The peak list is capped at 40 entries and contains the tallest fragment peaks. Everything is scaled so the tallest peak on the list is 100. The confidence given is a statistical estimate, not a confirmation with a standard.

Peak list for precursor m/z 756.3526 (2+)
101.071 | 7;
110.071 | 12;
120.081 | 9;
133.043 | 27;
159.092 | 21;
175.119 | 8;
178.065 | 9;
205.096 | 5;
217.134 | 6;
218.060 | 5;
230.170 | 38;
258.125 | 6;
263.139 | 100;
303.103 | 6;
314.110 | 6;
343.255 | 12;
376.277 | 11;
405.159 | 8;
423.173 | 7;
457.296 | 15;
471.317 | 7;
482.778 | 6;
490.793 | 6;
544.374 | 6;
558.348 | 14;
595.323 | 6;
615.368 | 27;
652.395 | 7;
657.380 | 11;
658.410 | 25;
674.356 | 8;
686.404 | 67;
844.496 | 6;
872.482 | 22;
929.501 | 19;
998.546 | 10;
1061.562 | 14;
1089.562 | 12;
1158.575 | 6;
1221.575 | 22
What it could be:
  [TMT6plex]-LNTGAWGC[Carbamidomethyl]C[Carbamidomethyl]PF - 0.99
PTMs: a TMT 6/10/11-plex tag on the N-terminus, carbamidomethylation on C8 and carbamidomethylation on C9
Error: +0.4 ppm
Explained intensity: 69%
Bond coverage: 9 of 10
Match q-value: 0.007
Protein match: Progranulin (Grn, P23785)
Peptide ends: one end was not made by the enzyme
Residues whose order the peaks leave open: P10-F11
Fragment assignments: 263.139 -> y2+; 686.404 -> b5+; 230.170 -> intact tag; 133.043 -> immonium C(cam); 615.368 -> b4+; 658.410 -> a5+; 872.482 -> b6+; 159.092 -> immonium W; 929.501 -> b7+; 457.296 -> b2+; 558.348 -> b3+; 343.255 -> b1+; 120.081 -> immonium F; 405.159 -> y3-H2O+; 423.173 -> y3+; 258.125 -> int AW; 218.060 -> int GC[Carbamidomethyl]

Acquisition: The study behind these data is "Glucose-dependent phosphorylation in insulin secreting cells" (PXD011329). The sample is from Rattus norvegicus. Experimental condition: strain: INS-1E; material: cell lysate; medium: Krebs-Ringer bicarbonate HEPES buffer; multiplexed conditions: high glucose 16.7 mM and low glucose 2.5 mM at 5, 30 and 60 min. enzyme=trypsin. MS/MS acquired on LTQ Orbitrap Elite.